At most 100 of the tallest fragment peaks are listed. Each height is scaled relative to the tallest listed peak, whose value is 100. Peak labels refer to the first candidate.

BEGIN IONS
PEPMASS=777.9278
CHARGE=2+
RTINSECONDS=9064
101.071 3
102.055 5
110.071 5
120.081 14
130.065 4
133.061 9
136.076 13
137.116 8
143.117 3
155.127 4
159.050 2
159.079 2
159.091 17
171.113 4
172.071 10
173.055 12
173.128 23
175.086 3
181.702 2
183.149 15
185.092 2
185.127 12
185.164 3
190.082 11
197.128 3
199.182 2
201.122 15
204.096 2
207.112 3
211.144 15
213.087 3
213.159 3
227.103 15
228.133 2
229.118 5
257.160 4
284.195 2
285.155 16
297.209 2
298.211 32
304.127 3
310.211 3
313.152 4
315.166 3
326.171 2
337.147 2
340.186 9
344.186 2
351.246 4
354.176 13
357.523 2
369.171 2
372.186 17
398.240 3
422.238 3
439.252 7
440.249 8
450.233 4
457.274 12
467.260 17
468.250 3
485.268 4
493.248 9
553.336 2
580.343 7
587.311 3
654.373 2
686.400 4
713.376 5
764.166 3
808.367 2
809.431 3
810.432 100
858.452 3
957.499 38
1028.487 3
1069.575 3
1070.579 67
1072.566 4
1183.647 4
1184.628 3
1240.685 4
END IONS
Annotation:
  172.071 b1
  101.071 Imm-Q
  102.055 Imm-E
  120.081 Imm-F
Peptide: [Carbamyl]-QAELLFPVRGPER - 40%

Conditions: Organism of origin: Homo sapiens. Fragmentation: HCD.